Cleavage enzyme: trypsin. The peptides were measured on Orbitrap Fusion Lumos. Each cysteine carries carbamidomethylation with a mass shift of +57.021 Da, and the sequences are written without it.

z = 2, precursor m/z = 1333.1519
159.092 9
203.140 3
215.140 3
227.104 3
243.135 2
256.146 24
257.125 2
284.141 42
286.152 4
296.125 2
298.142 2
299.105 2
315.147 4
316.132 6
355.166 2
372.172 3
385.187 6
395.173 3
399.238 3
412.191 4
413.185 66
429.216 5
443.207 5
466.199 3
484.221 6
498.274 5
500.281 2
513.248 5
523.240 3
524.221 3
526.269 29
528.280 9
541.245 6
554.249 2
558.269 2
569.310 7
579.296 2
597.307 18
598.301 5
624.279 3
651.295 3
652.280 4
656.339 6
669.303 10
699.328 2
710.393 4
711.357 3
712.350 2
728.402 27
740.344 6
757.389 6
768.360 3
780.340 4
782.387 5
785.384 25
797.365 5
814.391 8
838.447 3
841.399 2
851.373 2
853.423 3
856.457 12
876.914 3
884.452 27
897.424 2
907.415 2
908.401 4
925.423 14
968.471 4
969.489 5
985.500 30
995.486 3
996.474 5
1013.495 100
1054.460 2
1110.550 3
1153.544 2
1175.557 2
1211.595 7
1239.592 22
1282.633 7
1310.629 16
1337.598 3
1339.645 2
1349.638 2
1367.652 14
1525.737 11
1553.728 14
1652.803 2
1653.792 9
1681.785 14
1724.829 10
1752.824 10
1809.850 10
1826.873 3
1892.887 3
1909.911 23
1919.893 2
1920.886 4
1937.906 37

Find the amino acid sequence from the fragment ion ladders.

The precursor appears at m/z 1333.1519 with charge 2+; its neutral mass is 2664.289 Da.

y ladder, starting at 19.018 for water plus a proton, read from the C-terminus:
y2 203.140: +184.122 = possibly A + L/I
y? 728.402: +525.262 = residues not identified by this step
y? 856.457: +128.055 = Q
y? 1652.803: +796.346 = residues not identified by this step
Gap between the last y ion and the whole peptide (MH+): 1012.49 = residues not identified by this step

b ladder from the N-terminus, baseline proton = 1.007:
b2 286.152: +285.145 = possibly E + R, or V + W
b3 399.238: +113.086 = L/I
b4 528.280: +129.042 = E
b5 656.339: +128.059 = Q
b6 785.384: +129.045 = E
b7 884.452: +99.068 = V
b8 1013.495: +129.043 = E
b9 1110.550: +97.055 = P
b10 1239.592: +129.042 = E
b11 1310.629: +71.037 = A
b12 1367.652: +57.023 = G
b13 1553.728: +186.076 = W
b14 1681.785: +128.057 = Q
b15 1752.824: +71.039 = A
b16 1809.850: +57.026 = G
b17 1937.906: +128.056 = Q

These singly charged ions give only part of the sequence: <285.145>LEQEVEPEAGWQAGQ<525.262><184.122>. Read L as L or I.

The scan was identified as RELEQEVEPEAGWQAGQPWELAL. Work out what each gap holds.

RE weighs 285.144, for the gap of 285.145.
PWEL weighs 525.259, for the gap of 525.262.
AL weighs 184.121, for the gap of 184.122.
Its calculated mass is 2664.282 Da, and the precursor gives 2664.289.

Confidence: very high, 99%
Explained peaks:
159.092	immonium W
203.140	y2
215.140	int(EL-CO)
227.104	int(EP)
243.135	int(EL)
256.146	int(PW-CO)
257.125	int(QAG)
284.141	int(PW)
286.152	b2
298.142	int(PEA)
315.147	int(WQ)
316.132	int(WE)
355.166	int(PEAG)
385.187	int(QAGQ)
395.173	int(PWE-H2O)
399.238	b3
413.185	int(PWE)
429.216	int(WEL)
443.207	int(AGWQ)
526.269	int(PWEL)
528.280	b4
541.245	int(QPWE)
597.307	int(PWELA)
656.339	b5
669.303	int(PEAGWQ)
710.393	y6-H2O
728.402	y6
757.389	a6
768.360	b6-NH3
785.384	b6
838.447	y7-H2O
841.399	b14^2
856.457	y7
876.914	b15^2
884.452	b7
985.500	a8
995.486	b8-H2O
996.474	b8-NH3
1013.495	b8
1110.550	b9
1211.595	a10
1239.592	b10
1282.633	a11
1310.629	b11
1349.638	b12-H2O
1367.652	b12
1525.737	a13
1553.728	b13
1652.803	y15
1653.792	a14
1681.785	b14
1724.829	a15
1752.824	b15
1809.850	b16
1909.911	a17
1919.893	b17-H2O
1920.886	b17-NH3
1937.906	b17